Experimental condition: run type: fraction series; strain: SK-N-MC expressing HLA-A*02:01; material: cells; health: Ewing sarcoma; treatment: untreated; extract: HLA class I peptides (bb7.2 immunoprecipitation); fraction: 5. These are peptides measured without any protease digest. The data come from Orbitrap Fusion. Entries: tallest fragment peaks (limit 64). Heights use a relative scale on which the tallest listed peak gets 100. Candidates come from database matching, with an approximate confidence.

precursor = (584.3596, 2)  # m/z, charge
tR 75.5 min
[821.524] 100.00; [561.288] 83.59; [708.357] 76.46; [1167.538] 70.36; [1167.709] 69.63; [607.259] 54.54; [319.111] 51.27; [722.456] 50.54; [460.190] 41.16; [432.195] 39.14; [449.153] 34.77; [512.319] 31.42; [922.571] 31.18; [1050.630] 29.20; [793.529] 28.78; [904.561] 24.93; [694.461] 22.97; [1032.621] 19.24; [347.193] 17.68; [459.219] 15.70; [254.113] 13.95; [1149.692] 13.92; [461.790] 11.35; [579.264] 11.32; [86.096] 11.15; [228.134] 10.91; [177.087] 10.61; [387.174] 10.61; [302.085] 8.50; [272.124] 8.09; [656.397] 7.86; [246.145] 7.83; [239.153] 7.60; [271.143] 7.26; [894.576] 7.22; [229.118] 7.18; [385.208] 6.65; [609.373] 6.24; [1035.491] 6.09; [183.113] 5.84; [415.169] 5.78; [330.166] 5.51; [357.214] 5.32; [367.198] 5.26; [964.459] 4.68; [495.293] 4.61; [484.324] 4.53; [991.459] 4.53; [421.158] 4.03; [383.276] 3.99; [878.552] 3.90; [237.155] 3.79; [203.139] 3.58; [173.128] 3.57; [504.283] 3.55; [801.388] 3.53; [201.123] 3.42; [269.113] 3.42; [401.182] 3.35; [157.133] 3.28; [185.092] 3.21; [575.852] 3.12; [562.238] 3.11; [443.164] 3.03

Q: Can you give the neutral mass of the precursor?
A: In daltons, 1166.705, from (m/z − 1.00728) × 2.

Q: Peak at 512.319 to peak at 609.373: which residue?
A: Observed difference: 97.054. Matching residue: proline (P). Residue mass: 97.053.

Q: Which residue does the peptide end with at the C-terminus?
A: V = valine.

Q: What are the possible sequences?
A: RLLEPLVTQV, confident, 99%

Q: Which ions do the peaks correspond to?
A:
821.52  b7
1167.71  prec
722.46  b6
512.32  b4
922.57  b8
1050.63  b9
793.53  a7
904.56  b8-H2O
694.46  a6
1032.62  b9-H2O
347.19  y3
461.79  b8++
86.10  immonium L/I
228.13  y2-H2O
656.40  y6
246.15  y2
894.58  a8
229.12  y2-NH3
609.37  b5
330.17  y3-NH3
495.29  b4-NH3
484.32  a4
383.28  b3

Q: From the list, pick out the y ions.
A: y2, y3 and y6.

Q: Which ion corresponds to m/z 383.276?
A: m/z 383.276: b3, the first 3 residues (RLL), charge 1+.

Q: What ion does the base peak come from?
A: The signal at m/z 821.524 corresponds to b7, namely the first 7 residues (RLLEPLV), charge 1+.

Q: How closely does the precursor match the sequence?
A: +2.0 ppm, based on a calculated m/z of 584.3584.